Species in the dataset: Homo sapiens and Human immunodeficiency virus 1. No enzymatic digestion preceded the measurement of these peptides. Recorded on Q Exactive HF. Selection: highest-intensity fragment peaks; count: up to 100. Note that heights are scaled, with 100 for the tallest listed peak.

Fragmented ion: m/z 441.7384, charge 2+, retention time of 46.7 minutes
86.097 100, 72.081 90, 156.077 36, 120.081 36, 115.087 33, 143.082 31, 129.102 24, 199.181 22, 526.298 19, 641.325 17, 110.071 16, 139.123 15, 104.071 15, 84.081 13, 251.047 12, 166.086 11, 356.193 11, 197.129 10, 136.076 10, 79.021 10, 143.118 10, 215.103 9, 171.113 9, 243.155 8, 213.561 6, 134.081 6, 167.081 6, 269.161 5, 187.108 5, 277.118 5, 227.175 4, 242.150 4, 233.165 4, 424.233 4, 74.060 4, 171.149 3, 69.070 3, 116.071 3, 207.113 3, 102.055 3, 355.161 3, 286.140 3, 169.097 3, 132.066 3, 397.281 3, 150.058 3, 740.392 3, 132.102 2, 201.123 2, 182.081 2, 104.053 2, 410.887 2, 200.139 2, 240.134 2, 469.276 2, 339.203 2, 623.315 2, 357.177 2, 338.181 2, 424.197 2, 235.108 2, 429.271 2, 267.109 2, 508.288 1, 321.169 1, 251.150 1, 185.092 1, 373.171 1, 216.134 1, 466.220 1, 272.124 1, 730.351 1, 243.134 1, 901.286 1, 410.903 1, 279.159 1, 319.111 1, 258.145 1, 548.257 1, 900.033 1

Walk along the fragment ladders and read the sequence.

Taking the precursor at m/z 441.7384 with its charge of 2+, we get a neutral mass of 881.462 Da.

Reading the y ions from the C-terminus, with water plus a proton (19.018) as the start:
y1 156.077: +137.059 = H
y2 269.161: +113.084 = L/I
y3 356.193: +87.032 = S
y4 469.276: +113.083 = L/I
y5 526.298: +57.022 = G
y6 641.325: +115.027 = D
y7 740.392: +99.067 = V
Interval from the last y ion to the full peptide (MH+): 142.08 = perhaps A + A

b-ion series, N-terminus onward, starting at 1.007 (a proton):
b2 143.082: +142.075 = perhaps A + A
b3 242.150: +99.068 = V
b4 357.177: +115.027 = D

What the steps support is [gap 142.075]VDGLSLH; they leave the rest open. Each L may be isoleucine.

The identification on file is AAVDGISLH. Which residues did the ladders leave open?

AA weighs 142.074, for the gap of 142.075.
The whole peptide comes to 881.461 Da, against 881.462 measured.

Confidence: 99%
Peak labels:
86.097 immonium L/I
72.081 immonium V
156.077 y1
115.087 a2
143.082 b2
526.298 y5
641.325 y6
110.071 immonium H
356.193 y3
143.118 int(AV-CO)
215.103 int(VD)
171.113 int(AV)
269.161 y2
187.108 int(VD-CO)
242.150 b3
286.140 int(AVD)
740.392 y7
201.123 int(IS)
240.134 int(GIS-H2O)
469.276 y4
623.315 y6-H2O
357.177 b4
338.181 y3-H2O
508.288 y5-H2O
321.169 y6++
251.150 y2-H2O
373.171 int(DGIS)
272.124 int(VDG)
258.145 int(GIS)